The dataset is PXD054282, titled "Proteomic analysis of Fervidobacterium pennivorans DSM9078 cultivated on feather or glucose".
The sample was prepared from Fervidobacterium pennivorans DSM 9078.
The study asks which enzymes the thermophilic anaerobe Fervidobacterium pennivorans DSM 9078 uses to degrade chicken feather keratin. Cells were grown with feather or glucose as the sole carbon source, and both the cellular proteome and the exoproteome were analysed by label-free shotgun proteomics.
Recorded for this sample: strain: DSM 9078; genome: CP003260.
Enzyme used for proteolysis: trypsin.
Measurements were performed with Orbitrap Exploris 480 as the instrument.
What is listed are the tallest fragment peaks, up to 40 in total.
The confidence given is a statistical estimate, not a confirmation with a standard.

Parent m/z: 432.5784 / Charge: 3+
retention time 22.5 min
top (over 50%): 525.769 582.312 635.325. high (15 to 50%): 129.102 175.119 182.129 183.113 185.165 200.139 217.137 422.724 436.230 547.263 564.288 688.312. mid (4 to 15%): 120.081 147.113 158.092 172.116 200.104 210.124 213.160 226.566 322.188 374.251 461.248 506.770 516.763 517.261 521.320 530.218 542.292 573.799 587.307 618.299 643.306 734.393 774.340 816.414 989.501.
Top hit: IVAPVKPEGEEK (85%)
Modifications: none
Calculated monoisotopic mass: 1294.7133 Da
Cleavages seen: 5 of 11
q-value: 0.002
From protein: Glycosyltransferase (Ferpe_1942, H9UEP8)
Location: 37-48
Taxon: Fervidobacterium pennivorans
Cleavage: one end was not made by the enzyme
Annotated peaks: 129.102 y(1)-H2O+ | 147.113 y(1)+ | 185.165 a(2)+ | 213.160 b(2)+ | 506.770 y(9)++ | 542.292 y(10)++ | 688.312 y(6)+ | 816.414 y(7)+